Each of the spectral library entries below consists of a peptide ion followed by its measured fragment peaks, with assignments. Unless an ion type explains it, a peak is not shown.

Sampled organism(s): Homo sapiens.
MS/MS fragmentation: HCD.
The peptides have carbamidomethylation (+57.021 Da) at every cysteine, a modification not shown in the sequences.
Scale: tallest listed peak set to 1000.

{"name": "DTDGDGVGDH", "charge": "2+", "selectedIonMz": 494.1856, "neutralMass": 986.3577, "mzs": [110.071, 156.077, 189.087, 199.072, 217.082, 271.105, 314.098, 328.126, 484.214, 599.242, 656.263, 771.291], "intensities": [59, 396, 1000, 531, 509, 80, 314, 645, 688, 118, 328, 911], "assignment": ["imm. H", "y1", "a2", "b2-18", "b2", "y2", "b3-18", "y3", "y5", "y6", "y7", "y8"]}
Assignment confidence: very strong

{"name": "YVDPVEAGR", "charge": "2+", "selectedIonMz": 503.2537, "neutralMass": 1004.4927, "mzs": [136.076, 158.093, 169.133, 175.119, 185.092, 197.129, 213.086, 232.140, 235.144, 263.139, 303.177, 312.155, 314.674, 326.171, 372.187, 378.166, 397.209, 414.209, 432.220, 531.286, 611.321, 628.342, 743.368, 842.434], "intensities": [749, 11, 54, 38, 11, 27, 16, 28, 903, 179, 153, 31, 148, 25, 35, 66, 11, 27, 120, 64, 13, 1000, 402, 40], "assignment": ["imm. Y", "y1-17", "internal PV-28", "y1", "internal DP-28", "internal PV", "internal DP", "y2", "a2", "b2", "y3", "internal VDP", "y6(2+)", "internal PVE", "y7(2+)", "b3", "internal PVEA", "y4-18", "y4", "y5", "y6-17", "y6", "y7", "y8"]}
Assignment confidence: very strong

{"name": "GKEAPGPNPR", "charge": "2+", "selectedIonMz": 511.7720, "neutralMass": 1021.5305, "mzs": [168.113, 169.097, 186.124, 255.145, 272.172, 297.156, 315.166, 329.183, 366.177, 368.193, 369.185, 386.204, 540.289, 691.359, 708.379, 819.410, 837.421], "intensities": [46, 157, 642, 88, 157, 455, 283, 68, 145, 105, 83, 447, 272, 55, 1000, 162, 928], "assignment": ["b2-18", "b2-17", "b2", "y2-17", "y2", "b3-18", "b3", "internal KEA", "internal PGPN", "b4-18", "y3-17", "b4", "y5", "y7-17", "y7", "y8-18", "y8"]}
Assignment confidence: very strong

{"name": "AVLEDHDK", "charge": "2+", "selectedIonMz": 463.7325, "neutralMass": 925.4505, "mzs": [110.072, 129.102, 130.086, 143.118, 147.113, 171.113, 215.139, 225.098, 243.134, 253.093, 262.140, 364.125, 368.120, 378.680, 381.188, 382.136, 399.199, 428.214, 495.220, 496.217, 514.226, 625.258, 643.268, 738.342, 756.352], "intensities": [74, 25, 27, 1000, 34, 316, 78, 44, 44, 295, 117, 63, 126, 120, 60, 48, 357, 25, 99, 90, 283, 177, 307, 152, 767], "assignment": ["imm. H", "y1-18", "y1-17", "a2", "y1", "b2", "internal LE-28", "internal DH-28", "internal LE", "internal DH", "y2", "internal EDH-18", "internal DHD", "y6(2+)", "y3-18", "internal EDH", "y3", "y7(2+)", "internal LEDH", "y4-18", "y4", "y5-18", "y5", "y6-18", "y6"]}
Assignment confidence: very strong

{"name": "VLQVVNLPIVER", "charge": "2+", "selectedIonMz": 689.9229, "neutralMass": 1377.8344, "mzs": [101.071, 175.119, 185.165, 213.160, 325.185, 341.218, 440.287, 574.844, 575.346, 613.366, 726.456, 840.493, 939.562, 1038.628], "intensities": [653, 325, 568, 440, 187, 1000, 204, 203, 271, 868, 179, 713, 851, 457], "assignment": ["imm. Q", "y1", "a2", "b2", "internal NLP", "b3", "b4", "y10-18(2+)", "y10-18(2+) isotope", "y5", "y6", "y7", "y8", "y9"]}
Assignment confidence: very strong